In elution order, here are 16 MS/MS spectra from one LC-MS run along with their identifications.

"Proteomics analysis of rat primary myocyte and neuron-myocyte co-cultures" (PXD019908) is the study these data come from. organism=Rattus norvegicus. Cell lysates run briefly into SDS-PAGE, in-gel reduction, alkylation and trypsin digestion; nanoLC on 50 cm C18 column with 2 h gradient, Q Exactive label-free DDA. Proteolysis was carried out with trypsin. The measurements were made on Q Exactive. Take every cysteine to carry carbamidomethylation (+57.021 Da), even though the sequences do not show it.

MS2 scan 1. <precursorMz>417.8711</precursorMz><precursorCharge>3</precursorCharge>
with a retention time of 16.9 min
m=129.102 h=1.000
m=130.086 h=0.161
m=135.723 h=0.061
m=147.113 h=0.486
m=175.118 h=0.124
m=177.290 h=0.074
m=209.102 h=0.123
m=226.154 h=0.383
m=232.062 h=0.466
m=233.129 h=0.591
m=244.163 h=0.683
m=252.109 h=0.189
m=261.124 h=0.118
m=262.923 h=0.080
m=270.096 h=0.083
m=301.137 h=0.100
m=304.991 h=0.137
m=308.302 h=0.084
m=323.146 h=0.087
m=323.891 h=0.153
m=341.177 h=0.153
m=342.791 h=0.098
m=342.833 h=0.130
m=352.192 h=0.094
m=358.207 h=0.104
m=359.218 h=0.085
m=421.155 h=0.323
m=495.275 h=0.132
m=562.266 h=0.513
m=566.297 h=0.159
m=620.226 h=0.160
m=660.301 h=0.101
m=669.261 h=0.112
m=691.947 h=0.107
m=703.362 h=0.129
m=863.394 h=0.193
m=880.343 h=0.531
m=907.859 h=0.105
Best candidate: KPYCHAHNPK, probability 99%
Fragment ions: 147.113 [y1] | 244.163 [y2] | 358.207 [y3] | 495.275 [y4] | 566.297 [y5] | 703.362 [y6] | 863.394 [y7] | 562.266 [y9(2+)] | 226.154 [b2] | 129.102 [y1-18] | 130.086 [y1-17] | 341.177 [y3-17] | 323.146 [int AHN] | 421.155 [int PYC]

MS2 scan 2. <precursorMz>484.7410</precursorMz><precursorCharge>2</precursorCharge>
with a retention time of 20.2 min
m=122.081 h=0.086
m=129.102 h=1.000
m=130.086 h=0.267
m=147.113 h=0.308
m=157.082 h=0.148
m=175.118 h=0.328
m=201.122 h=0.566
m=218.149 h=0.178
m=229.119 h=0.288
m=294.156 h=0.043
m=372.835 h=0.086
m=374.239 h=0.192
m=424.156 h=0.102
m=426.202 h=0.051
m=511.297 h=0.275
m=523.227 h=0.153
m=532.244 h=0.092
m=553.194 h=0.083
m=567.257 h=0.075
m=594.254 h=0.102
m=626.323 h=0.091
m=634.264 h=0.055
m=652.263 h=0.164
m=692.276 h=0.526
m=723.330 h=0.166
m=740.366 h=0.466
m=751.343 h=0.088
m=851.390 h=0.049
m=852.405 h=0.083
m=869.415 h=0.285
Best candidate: VENDHGVAK, probability 99%
Fragment ions: 147.113 [y1] | 218.149 [y2] | 374.239 [y4] | 511.297 [y5] | 626.323 [y6] | 740.366 [y7] | 869.415 [y8] | 229.119 [b2] | 652.263 [b6] | 751.343 [b7] | 129.102 [y1-18] | 130.086 [y1-17] | 723.330 [y7-17] | 851.390 [y8-18] | 426.202 [y8-18(2+)] | 634.264 [b6-18] | 201.122 [a2] | 294.156 [int HGV] | 424.156 [int NDHG]

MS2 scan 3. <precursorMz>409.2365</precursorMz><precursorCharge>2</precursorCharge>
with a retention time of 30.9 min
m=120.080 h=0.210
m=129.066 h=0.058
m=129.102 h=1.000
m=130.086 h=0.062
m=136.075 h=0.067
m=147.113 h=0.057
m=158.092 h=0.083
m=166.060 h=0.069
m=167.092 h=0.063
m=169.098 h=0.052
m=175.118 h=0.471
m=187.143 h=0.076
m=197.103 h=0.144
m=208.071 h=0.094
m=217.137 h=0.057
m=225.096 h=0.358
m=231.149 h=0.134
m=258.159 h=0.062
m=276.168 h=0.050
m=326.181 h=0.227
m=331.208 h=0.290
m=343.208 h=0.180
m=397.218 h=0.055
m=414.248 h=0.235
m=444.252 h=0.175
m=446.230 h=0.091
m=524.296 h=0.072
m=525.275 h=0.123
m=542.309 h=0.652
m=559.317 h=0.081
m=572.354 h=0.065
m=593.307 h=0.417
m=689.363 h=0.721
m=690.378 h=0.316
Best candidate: KFQAPAR, probability 99%
Fragment ions: 175.118 [y1] | 343.208 [y3] | 414.248 [y4] | 542.309 [y5] | 689.363 [y6] | 276.168 [b2] | 158.092 [y1-17] | 326.181 [y3-17] | 397.218 [y4-17] | 525.275 [y5-17] | 258.159 [b2-18] | 169.098 [int AP] | 120.080 [immonium F]

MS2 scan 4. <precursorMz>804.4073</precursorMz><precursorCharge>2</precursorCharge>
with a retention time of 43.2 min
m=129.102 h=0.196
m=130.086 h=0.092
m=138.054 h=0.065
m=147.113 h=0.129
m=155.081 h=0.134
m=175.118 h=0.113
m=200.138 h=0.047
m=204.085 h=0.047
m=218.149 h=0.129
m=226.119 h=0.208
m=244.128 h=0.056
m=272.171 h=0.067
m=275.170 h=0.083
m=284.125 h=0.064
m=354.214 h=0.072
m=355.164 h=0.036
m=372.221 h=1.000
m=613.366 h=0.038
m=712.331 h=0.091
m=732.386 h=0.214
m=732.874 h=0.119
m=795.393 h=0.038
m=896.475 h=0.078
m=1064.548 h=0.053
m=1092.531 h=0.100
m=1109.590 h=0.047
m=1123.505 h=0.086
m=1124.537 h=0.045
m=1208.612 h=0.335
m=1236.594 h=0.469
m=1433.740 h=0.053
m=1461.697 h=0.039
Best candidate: GSPGEAGRPGEAGLPGAK, probability 99%
Fragment ions: 147.113 [y1] | 218.149 [y2] | 275.170 [y3] | 372.221 [y4] | 613.366 [y7] | 896.475 [y10] | 1109.590 [y12] | 732.386 [y16(2+)] | 712.331 [b8] | 1123.505 [b13] | 1236.594 [b14] | 1461.697 [b17] | 129.102 [y1-18] | 130.086 [y1-17] | 200.138 [y2-18] | 354.214 [y4-18] | 795.393 [parent-18(2+)] | 155.081 [int PG] | 226.119 [int PGA]

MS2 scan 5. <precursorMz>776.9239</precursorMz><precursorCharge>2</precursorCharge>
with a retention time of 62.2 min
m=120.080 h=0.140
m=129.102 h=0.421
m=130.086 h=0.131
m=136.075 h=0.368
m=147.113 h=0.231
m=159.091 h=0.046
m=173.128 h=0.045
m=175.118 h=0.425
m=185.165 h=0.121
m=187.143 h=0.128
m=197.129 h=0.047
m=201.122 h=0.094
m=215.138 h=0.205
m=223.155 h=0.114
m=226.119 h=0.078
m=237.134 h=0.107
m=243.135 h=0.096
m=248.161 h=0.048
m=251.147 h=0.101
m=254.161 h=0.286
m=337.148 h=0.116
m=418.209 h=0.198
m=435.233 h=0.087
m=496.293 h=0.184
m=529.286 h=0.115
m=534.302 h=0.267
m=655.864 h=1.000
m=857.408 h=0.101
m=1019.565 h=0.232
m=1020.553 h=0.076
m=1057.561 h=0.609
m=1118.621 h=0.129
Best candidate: LEPRPPVTEVPYR, probability 90%
Fragment ions: 175.118 [y1] | 435.233 [y3] | 534.302 [y4] | 1057.561 [y9] | 529.286 [y9(2+)] | 655.864 [y11(2+)] | 243.135 [b2] | 496.293 [b4] | 1019.565 [b9] | 1118.621 [b10] | 418.209 [y3-17] | 215.138 [a2] | 173.128 [int VT-28] | 197.129 [int PV] | 201.122 [int VT] | 254.161 [int PR] | 136.075 [immonium Y]

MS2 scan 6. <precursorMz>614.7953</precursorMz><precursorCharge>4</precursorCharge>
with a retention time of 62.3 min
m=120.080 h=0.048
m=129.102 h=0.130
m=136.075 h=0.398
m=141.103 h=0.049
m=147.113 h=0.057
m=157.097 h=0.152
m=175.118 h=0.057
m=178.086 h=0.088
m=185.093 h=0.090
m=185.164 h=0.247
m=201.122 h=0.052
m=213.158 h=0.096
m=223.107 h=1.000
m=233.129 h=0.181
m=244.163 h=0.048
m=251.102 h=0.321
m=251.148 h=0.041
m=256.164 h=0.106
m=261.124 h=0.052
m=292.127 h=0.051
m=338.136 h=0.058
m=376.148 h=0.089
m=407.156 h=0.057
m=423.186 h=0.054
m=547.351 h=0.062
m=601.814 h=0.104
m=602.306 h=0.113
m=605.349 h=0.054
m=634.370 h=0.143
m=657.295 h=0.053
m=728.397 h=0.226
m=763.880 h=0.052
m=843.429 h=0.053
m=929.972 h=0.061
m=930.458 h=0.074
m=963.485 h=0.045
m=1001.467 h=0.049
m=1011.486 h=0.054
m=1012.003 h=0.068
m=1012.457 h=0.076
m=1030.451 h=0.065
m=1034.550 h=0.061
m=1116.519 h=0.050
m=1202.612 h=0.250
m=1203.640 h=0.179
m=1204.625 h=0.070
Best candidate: SYSPYDYQLHPAASNQSFRPK, probability 99%
Fragment ions: 147.113 [y1] | 244.163 [y2] | 634.370 [y5] | 963.485 [y8] | 1034.550 [y9] | 1202.612 [y11] | 601.814 [y11(2+)] | 929.972 [y16(2+)] | 1011.486 [y17(2+)] | 251.102 [b2] | 338.136 [b3] | 129.102 [y1-18] | 223.107 [a2] | 157.097 [int SP-28] | 185.093 [int SP] | 233.129 [int PY-28] | 251.148 [int LH] | 261.124 [int PY] | 292.127 [int YQ] | 376.148 [int PYD] | 407.156 [int DYQ] | 120.080 [immonium F] | 136.075 [immonium Y]

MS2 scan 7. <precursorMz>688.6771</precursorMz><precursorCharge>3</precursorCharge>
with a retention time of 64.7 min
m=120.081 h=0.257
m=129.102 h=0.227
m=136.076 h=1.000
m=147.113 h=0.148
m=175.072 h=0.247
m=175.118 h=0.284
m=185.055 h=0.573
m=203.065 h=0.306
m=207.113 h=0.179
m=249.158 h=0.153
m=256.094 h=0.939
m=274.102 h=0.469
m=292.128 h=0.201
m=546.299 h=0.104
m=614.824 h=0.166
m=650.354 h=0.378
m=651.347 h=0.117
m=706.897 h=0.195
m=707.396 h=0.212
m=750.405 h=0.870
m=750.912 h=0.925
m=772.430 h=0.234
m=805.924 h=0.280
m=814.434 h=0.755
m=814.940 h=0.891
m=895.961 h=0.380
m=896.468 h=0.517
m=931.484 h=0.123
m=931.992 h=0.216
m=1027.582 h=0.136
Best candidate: DSAYQSIAHYRPISNVSR, probability 99%
Fragment ions: 175.118 [y1] | 772.430 [y7] | 546.299 [y9(2+)] | 614.824 [y10(2+)] | 750.405 [y13(2+)] | 814.434 [y14(2+)] | 895.961 [y15(2+)] | 931.484 [y16(2+)] | 203.065 [b2] | 274.102 [b3] | 805.924 [y14-17(2+)] | 185.055 [b2-18] | 256.094 [b3-18] | 175.072 [a2] | 292.128 [int YQ] | 136.076 [immonium Y] | 750.912 [y13(2+) M+1] | 814.940 [y14(2+) M+1] | 896.468 [y15(2+) M+1] | 931.992 [y16(2+) M+1]

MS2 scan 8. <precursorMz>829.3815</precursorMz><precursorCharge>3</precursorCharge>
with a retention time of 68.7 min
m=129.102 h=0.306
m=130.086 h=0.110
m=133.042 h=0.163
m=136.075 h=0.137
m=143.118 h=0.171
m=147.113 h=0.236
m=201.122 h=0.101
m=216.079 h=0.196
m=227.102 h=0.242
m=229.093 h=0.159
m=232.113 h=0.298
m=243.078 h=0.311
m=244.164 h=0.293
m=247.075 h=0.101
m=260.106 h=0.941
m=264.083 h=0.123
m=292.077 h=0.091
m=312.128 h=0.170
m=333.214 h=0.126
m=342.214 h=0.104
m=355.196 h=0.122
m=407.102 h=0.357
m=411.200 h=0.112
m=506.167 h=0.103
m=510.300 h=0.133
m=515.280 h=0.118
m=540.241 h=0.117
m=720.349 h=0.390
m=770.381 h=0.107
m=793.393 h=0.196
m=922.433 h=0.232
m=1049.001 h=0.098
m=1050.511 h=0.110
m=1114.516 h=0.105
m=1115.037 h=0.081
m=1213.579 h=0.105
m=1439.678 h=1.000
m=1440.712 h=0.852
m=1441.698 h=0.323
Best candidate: VCMDLNNTVPEYKETTEESVK, probability 90%
Fragment ions: 147.113 [y1] | 333.214 [y3] | 793.393 [y7] | 922.433 [y8] | 1050.511 [y9] | 1213.579 [y10] | 1439.678 [y12] | 720.349 [y12(2+)] | 260.106 [b2] | 506.167 [b4] | 129.102 [y1-18] | 130.086 [y1-17] | 232.113 [a2] | 201.122 [int TV] | 227.102 [int PE] | 229.093 [int NN] | 247.075 [int MD] | 264.083 [int CM-28] | 292.077 [int CM] | 407.102 [int CMD] | 133.042 [immonium C(cam)] | 136.075 [immonium Y]

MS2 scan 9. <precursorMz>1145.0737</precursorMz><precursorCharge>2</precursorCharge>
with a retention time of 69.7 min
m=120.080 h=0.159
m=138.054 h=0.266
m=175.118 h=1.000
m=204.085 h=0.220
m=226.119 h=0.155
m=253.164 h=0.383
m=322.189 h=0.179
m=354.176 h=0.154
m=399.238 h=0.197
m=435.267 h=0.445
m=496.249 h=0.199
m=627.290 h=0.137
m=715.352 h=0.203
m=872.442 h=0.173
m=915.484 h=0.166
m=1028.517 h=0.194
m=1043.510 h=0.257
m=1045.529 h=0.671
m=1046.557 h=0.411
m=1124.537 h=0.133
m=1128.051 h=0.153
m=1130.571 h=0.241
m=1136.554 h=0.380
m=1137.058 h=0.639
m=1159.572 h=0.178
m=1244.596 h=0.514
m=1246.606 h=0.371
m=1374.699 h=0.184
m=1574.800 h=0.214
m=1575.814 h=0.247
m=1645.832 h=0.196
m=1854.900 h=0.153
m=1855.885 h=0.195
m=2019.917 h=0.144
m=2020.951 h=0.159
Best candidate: IRENMASLQSNPQQQELFR, probability 99%
Fragment ions: 175.118 [y1] | 322.189 [y2] | 435.267 [y3] | 1045.529 [y8] | 1159.572 [y9] | 1246.606 [y10] | 1374.699 [y11] | 1574.800 [y13] | 1645.832 [y14] | 2019.917 [y17] | 399.238 [b3] | 715.352 [b6] | 915.484 [b8] | 1043.510 [b9] | 1130.571 [b10] | 1244.596 [b11] | 1854.900 [b16] | 1028.517 [y8-17] | 253.164 [b2-17] | 496.249 [b4-17] | 627.290 [b5-17] | 1136.554 [parent-17(2+)] | 226.119 [int PQ] | 354.176 [int PQQ] | 120.080 [immonium F] | 1137.058 [parent-17(2+) M+1] | 1575.814 [y13 M+1]

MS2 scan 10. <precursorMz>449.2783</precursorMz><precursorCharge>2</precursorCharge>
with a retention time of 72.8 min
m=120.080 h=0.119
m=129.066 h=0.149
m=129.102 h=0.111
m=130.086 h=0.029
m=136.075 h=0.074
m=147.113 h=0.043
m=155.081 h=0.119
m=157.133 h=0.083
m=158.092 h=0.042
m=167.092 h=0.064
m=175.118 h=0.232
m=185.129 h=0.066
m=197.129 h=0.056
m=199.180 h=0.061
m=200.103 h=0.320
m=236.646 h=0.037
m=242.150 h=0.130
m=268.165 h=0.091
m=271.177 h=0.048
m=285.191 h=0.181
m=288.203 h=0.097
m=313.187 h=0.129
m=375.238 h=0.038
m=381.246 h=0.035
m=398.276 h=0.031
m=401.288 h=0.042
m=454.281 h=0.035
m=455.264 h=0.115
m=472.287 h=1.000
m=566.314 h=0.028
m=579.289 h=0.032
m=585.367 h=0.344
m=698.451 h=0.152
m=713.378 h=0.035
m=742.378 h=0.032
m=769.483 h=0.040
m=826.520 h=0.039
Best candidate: AGALLPSIR, probability 99%
Fragment ions: 175.118 [y1] | 288.203 [y2] | 375.238 [y3] | 472.287 [y4] | 236.646 [y4(2+)] | 585.367 [y5] | 698.451 [y6] | 769.483 [y7] | 826.520 [y8] | 129.066 [b2] | 200.103 [b3] | 313.187 [b4] | 158.092 [y1-17] | 271.177 [y2-17] | 454.281 [y4-18] | 455.264 [y4-17] | 285.191 [a4] | 157.133 [int AL-28] | 185.129 [int AL] | 242.150 [int GAL]

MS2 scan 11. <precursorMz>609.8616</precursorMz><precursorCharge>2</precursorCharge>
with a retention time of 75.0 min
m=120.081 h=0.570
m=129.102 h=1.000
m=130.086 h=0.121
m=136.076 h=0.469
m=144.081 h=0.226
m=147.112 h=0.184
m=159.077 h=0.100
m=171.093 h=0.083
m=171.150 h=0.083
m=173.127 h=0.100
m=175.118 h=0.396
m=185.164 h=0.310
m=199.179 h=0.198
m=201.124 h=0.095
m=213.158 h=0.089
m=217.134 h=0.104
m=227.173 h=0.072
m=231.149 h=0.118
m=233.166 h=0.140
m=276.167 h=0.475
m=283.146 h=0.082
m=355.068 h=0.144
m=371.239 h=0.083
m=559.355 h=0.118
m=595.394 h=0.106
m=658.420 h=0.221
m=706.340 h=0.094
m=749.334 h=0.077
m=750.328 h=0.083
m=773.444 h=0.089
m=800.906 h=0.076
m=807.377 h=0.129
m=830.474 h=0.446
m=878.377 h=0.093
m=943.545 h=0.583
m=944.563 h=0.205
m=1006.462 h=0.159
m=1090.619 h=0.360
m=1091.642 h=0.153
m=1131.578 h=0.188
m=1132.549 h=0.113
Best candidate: KFLGDVVLTAR, probability 99%
Fragment ions: 175.118 [y1] | 559.355 [y5] | 658.420 [y6] | 773.444 [y7] | 830.474 [y8] | 943.545 [y9] | 1090.619 [y10] | 276.167 [b2] | 371.239 [b3-18] | 120.081 [immonium F]

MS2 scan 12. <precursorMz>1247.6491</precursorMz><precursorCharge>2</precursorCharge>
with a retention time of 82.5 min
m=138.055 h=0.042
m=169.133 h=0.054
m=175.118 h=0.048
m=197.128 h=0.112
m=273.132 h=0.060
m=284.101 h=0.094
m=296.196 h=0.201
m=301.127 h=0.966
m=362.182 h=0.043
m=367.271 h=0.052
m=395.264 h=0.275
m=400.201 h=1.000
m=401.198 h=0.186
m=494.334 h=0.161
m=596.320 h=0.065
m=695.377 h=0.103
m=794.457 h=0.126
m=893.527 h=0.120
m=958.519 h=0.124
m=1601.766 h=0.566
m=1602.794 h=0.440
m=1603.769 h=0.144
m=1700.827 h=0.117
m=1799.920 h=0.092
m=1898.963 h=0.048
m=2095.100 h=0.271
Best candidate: YHVPVVVVPEGSASDTQEQAILR, probability 90%
Fragment ions: 175.118 [y1] | 958.519 [y8] | 1601.766 [y15] | 1700.827 [y16] | 1799.920 [y17] | 1898.963 [y18] | 2095.100 [y20] | 301.127 [b2] | 400.201 [b3] | 596.320 [b5] | 695.377 [b6] | 794.457 [b7] | 893.527 [b8] | 273.132 [a2] | 169.133 [int VP-28] | 197.128 [int VP] | 296.196 [int VPV] | 395.264 [int VPVV] | 494.334 [int PVVVV]

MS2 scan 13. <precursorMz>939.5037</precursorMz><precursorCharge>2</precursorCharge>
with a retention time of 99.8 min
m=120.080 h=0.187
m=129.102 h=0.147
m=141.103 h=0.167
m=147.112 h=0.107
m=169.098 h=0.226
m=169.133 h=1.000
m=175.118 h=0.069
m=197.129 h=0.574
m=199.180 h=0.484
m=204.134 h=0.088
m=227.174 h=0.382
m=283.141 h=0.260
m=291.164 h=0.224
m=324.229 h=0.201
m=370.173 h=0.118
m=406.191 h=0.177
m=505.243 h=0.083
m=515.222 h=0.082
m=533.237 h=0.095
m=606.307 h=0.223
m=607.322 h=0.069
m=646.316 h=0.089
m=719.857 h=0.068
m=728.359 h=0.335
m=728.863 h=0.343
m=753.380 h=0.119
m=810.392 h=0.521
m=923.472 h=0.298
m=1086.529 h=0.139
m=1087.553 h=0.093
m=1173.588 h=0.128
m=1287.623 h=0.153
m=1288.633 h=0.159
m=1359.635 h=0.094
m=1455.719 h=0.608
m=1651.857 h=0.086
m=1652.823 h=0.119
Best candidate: LIPVPANSYLGFSIDSGK, probability 99%
Fragment ions: 147.112 [y1] | 204.134 [y2] | 291.164 [y3] | 406.191 [y4] | 606.307 [y6] | 753.380 [y7] | 810.392 [y8] | 923.472 [y9] | 1086.529 [y10] | 1173.588 [y11] | 1287.623 [y12] | 1455.719 [y14] | 728.359 [y14(2+)] | 1651.857 [y16] | 227.174 [b2] | 324.229 [b3] | 129.102 [y1-18] | 719.857 [y14-17(2+)] | 199.180 [a2] | 141.103 [int PA-28] | 169.098 [int PA] | 169.133 [int PV-28] | 197.129 [int PV] | 283.141 [int PAN] | 370.173 [int PANS] | 533.237 [int PANSY] | 646.316 [int PANSYL] | 120.080 [immonium F] | 728.863 [y14(2+) M+1] | 1288.633 [y12 M+1]

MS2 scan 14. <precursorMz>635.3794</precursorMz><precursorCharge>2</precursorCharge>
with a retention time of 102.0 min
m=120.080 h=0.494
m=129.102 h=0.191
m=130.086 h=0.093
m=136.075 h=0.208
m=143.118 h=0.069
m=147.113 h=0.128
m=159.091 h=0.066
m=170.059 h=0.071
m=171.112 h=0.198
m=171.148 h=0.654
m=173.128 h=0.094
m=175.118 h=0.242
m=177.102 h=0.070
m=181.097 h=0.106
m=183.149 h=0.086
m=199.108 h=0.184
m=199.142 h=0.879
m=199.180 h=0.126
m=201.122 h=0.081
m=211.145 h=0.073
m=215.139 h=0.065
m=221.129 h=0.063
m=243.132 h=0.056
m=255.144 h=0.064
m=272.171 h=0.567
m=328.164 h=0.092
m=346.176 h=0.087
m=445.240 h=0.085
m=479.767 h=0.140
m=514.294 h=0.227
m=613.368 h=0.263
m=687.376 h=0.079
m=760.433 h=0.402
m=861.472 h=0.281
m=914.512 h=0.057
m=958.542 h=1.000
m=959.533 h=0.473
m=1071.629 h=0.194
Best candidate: VVLPTFVLEPR, probability 99%
Fragment ions: 175.118 [y1] | 272.171 [y2] | 514.294 [y4] | 613.368 [y5] | 760.433 [y6] | 861.472 [y7] | 958.542 [y8] | 479.767 [y8(2+)] | 1071.629 [y9] | 199.142 [b2] | 255.144 [y2-17] | 171.148 [a2] | 171.112 [int PT-28] | 181.097 [int PT-18] | 183.149 [int LP-28] | 199.108 [int PT] | 211.145 [int LP] | 215.139 [int LE-28] | 243.132 [int LE] | 328.164 [int PTF-18] | 346.176 [int PTF] | 445.240 [int PTFV] | 120.080 [immonium F]

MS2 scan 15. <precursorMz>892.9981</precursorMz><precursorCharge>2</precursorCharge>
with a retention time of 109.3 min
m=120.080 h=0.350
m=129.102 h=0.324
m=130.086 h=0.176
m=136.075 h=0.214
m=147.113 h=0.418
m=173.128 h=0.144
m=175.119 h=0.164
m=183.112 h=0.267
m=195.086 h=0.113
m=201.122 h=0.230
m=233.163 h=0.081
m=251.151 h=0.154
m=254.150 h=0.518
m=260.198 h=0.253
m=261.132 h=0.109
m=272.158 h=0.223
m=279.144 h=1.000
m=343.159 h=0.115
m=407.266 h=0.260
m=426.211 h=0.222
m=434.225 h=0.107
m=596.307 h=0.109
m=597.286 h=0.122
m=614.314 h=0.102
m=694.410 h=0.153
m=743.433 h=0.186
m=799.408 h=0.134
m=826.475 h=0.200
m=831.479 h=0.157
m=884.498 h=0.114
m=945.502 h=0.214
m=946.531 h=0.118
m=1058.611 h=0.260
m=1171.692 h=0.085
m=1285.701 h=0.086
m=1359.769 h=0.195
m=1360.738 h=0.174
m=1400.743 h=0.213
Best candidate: LSALDNLLNHSSIFLK, probability 99%
Fragment ions: 147.113 [y1] | 260.198 [y2] | 407.266 [y3] | 694.410 [y6] | 831.479 [y7] | 945.502 [y8] | 1058.611 [y9] | 1171.692 [y10] | 1285.701 [y11] | 1400.743 [y12] | 201.122 [b2] | 272.158 [b3] | 614.314 [b6] | 129.102 [y1-18] | 130.086 [y1-17] | 183.112 [b2-18] | 254.150 [b3-18] | 596.307 [b6-18] | 597.286 [b6-17] | 1360.738 [b13-18] | 173.128 [a2] | 884.498 [parent-17(2+)] | 343.159 [int LDN] | 120.080 [immonium F]

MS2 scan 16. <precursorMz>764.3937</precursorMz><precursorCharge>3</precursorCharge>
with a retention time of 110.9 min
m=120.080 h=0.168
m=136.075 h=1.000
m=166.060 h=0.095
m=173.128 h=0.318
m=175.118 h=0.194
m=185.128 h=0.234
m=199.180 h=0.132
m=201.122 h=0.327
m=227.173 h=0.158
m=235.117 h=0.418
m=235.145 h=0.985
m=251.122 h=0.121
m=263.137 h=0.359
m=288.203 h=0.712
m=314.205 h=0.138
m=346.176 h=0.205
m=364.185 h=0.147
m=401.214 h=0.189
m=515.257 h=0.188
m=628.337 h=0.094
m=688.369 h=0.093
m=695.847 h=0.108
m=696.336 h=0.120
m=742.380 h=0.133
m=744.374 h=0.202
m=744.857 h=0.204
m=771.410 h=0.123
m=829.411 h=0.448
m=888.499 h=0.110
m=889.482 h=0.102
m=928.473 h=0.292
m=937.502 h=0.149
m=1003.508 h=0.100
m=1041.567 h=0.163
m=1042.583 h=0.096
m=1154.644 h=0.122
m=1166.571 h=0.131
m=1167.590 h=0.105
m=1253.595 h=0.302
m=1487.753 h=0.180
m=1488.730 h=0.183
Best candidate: YVTVLLDPHSYDTVVWDLR, probability 99%
Fragment ions: 175.118 [y1] | 288.203 [y2] | 688.369 [y5] | 888.499 [y7] | 1003.508 [y8] | 1166.571 [y9] | 1253.595 [y10] | 695.847 [y11(2+)] | 1487.753 [y12] | 744.374 [y12(2+)] | 263.137 [b2] | 364.185 [b3] | 346.176 [b3-18] | 235.145 [a2] | 173.128 [int VT-28] | 199.180 [int LL-28] | 201.122 [int VT] | 227.173 [int LL] | 235.117 [int PH] | 314.205 [int TVL] | 136.075 [immonium Y]